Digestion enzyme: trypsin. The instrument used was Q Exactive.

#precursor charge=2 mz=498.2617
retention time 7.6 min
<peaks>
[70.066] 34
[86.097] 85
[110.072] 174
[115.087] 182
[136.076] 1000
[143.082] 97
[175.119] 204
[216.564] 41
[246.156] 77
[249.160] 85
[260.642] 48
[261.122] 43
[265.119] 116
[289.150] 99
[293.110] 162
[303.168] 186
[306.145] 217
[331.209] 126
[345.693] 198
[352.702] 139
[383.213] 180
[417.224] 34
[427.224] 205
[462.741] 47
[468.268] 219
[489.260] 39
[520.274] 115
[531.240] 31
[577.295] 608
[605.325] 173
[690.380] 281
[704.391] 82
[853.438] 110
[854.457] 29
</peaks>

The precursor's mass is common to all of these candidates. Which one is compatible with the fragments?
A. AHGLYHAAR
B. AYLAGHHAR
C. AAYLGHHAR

Chosen: C (AAYLGHHAR). The number of matched b and y ions is 3 for A, 8 for B and 14 for C.

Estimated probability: 99%
Fragment annotation: 136.076 imm. Y, 577.295 y5, 690.380 y6, 306.145 b3, 427.224 y7^2, 175.119 y1, 345.693 y6^2, 115.087 a2, 383.213 y3, 110.072 imm. H, 520.274 y4, 853.438 y7, 289.150 y5^2, 143.082 b2, 86.097 imm. L/I, 246.156 y2, 260.642 y4^2, 462.741 y8^2, 489.260 parent-H2O^2